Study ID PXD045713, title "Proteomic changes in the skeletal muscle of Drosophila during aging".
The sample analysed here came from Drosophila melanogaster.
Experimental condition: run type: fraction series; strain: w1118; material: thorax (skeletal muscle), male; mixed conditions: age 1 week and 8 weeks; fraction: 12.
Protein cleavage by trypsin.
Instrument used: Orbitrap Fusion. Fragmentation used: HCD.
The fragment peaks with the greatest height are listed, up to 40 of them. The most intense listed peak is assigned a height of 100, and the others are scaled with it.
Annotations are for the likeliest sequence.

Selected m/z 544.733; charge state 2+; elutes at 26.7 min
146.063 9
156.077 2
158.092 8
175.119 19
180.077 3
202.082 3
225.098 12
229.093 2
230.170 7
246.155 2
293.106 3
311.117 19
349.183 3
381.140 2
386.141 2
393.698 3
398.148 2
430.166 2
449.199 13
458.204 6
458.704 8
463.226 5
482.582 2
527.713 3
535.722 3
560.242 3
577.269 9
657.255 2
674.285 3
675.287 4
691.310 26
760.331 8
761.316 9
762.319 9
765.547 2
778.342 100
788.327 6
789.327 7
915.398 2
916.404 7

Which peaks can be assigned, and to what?
175.12 = y1 +R, 349.18 = y3 +SS, 463.23 = y4 +N, 577.27 = y5 +N, 691.31 = y6 +N, 778.34 = y7 +S, 915.40 = y8 +H, 458.20 = y8++, 311.12 = b2 +(+42.01)-MH, 398.15 = b3 +S, 158.09 = y1-NH3, 560.24 = y5-NH3, 674.29 = y6-NH3, 760.33 = y7-H2O, 761.32 = y7-NH3, 449.20 = y8-H2O++, 293.11 = b2-H2O, 146.06 = a1, 535.72 = p-H2O++, 202.08 = SN internal, 225.10 = HS internal, 229.09 = NN internal, 430.17 = SNNN internal

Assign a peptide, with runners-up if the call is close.
- (+42.01)-MHSNNNSSR: 99%

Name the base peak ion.
Assignment for m/z 778.342: y7, i.e. the last 7 residues (SNNNSSR), charge 1+.

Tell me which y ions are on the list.
y1, y3, y4, y5, y6, y7 and y8.

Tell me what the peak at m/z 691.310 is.
The peak at m/z 691.310 belongs to y6, i.e. the last 6 residues (NNNSSR), charge 1+.